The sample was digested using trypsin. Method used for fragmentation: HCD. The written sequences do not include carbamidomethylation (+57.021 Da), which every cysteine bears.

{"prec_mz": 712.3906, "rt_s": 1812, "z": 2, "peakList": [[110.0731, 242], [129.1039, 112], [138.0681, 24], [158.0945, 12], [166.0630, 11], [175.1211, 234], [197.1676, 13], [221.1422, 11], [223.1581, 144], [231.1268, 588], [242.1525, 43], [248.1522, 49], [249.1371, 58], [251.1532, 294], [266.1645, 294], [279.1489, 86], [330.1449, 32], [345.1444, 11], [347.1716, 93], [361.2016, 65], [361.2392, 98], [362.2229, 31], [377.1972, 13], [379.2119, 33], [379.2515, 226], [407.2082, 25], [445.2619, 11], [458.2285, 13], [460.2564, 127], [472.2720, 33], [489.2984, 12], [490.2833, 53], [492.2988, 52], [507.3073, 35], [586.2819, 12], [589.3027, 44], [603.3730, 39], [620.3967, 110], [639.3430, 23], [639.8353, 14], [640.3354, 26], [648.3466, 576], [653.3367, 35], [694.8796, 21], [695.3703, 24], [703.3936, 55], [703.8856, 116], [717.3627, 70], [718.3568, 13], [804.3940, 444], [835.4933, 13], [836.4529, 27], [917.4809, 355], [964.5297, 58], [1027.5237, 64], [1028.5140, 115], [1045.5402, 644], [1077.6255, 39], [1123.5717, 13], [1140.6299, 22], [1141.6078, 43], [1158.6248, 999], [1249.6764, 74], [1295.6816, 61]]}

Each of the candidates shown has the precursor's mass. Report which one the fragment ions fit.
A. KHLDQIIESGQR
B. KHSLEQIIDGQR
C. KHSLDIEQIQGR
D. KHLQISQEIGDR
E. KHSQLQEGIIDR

Which one? D, KHLQISQEIGDR.

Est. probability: 99%
Interpreted peaks:
110.0731 → H immonium
158.0945 → y1-NH3+
175.1211 → y1+
223.1581 → internal-HL-CO
242.1525 → internal-LQ
248.1522 → b2-H2O+
249.1371 → b2-NH3+
251.1532 → internal-HL
266.1645 → b2+
330.1449 → y3-NH3+
345.1444 → internal-SQE
347.1716 → y3+
361.2392 → b3-H2O+
362.2229 → b3-NH3+
379.2119 → internal-HLQ
379.2515 → b3+
458.2285 → internal-ISQE
460.2564 → y4+
489.2984 → b4-H2O+
490.2833 → b4-NH3+
492.2988 → internal-HLQI
507.3073 → b4+
589.3027 → y5+
603.3730 → b5-NH3+
620.3967 → b5+
639.3430 → y11-H2O++
639.8353 → y11-NH3++
648.3466 → y11++
703.3936 → prec-H2O++
703.8856 → prec-NH3++
717.3627 → y6+
804.3940 → y7+
835.4933 → b7+
917.4809 → y8+
964.5297 → b8+
1027.5237 → y9-H2O+
1028.5140 → y9-NH3+
1045.5402 → y9+
1077.6255 → b9+
1141.6078 → y10-NH3+
1158.6248 → y10+
1249.6764 → b11+
1295.6816 → y11+